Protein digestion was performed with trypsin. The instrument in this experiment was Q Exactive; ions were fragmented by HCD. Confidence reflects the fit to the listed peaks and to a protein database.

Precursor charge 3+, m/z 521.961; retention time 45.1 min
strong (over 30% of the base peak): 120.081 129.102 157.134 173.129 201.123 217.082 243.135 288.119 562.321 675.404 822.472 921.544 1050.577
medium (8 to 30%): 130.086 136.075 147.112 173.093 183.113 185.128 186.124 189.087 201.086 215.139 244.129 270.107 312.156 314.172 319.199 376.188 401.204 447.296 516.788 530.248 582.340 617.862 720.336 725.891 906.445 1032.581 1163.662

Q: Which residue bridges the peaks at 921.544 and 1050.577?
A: That is a gap of 129.033, so it matches glutamate (E) (residue mass 129.043).

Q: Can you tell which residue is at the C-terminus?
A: That is lysine (K).

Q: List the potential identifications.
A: LSEAIEVFIDKTAK (99%)

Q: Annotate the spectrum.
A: 120.08 = imm F, 129.10 = y1-H2O, 130.09 = y1-NH3, 147.11 = y1, 157.13 = int. AI-CO, 173.09 = int. TA, 173.13 = a2, 183.11 = b2-H2O, 185.13 = int. AI, 189.09 = int. SE-CO, 201.09 = int. EA, 201.12 = b2, 215.14 = int. IE-CO, 217.08 = int. SE, 243.14 = int. IE, 244.13 = int. DK, 270.11 = int. SEA-H2O, 288.12 = int. SEA, 312.16 = b3-H2O, 314.17 = int. EAI, 319.20 = y3, 376.19 = int. EVF, 401.20 = b4, 447.30 = y4, 516.79 = y9-H2O++, 562.32 = y5, 582.34 = y10++, 617.86 = y11++, 675.40 = y6, 725.89 = y13++, 822.47 = y7, 921.54 = y8, 1032.58 = y9-H2O, 1050.58 = y9, 1163.66 = y10